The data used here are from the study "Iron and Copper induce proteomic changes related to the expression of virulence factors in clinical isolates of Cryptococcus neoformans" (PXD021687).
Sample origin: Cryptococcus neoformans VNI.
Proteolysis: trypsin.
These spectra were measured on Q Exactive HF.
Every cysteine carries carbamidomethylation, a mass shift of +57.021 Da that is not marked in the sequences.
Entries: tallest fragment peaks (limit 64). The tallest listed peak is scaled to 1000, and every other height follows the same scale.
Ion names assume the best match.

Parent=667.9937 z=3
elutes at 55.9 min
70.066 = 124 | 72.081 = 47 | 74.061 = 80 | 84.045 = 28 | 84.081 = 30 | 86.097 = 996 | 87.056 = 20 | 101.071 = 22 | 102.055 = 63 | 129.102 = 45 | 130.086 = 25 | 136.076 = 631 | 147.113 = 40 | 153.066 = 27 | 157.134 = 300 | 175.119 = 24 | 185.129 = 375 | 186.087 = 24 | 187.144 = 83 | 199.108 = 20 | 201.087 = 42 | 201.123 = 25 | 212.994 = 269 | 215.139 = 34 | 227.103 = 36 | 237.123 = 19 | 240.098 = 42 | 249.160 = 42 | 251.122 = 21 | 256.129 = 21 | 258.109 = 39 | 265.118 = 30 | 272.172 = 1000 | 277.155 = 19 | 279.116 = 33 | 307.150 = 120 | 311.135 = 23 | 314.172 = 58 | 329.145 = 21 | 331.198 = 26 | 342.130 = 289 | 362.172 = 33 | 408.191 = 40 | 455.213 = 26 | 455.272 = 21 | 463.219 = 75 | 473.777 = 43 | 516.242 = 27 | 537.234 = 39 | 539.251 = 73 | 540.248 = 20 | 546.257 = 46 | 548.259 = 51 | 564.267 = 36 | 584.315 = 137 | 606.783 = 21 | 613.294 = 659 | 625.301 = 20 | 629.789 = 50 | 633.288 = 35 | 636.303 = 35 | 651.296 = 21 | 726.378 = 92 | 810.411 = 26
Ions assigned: y1 +R = 175.12, y2 +P = 272.17, y4 +ED = 516.24, y5 +P = 613.29, y5²⁺ = 307.15, y6 +I = 726.38, b4 = 455.27, b5 +E = 584.32, b7 +PE = 810.41, b8²⁺ +D = 463.22, b10-H2O²⁺ = 548.26, b11-H2O²⁺ = 629.79, internal-IA-CO = 157.13, internal-IA = 185.13, internal-AN = 186.09, internal-EP-CO = 199.11, internal-EP = 227.10, internal-TY-CO = 237.12, internal-YI-CO = 249.16, internal-TY = 265.12, internal-YI = 277.16, internal-PED = 342.13, internal-IPED = 455.21, immonium P = 70.07, immonium T = 74.06, immonium E-H2O = 84.05, immonium L/I = 86.10, immonium N = 87.06, immonium E = 102.06, immonium Y = 136.08
Top hit: RIANEPEDSTYIPEDPR, fairly confident
Share of listed intensity explained: 79%
Bond coverage: 9 of 16
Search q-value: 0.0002
Organism: Cryptococcus neoformans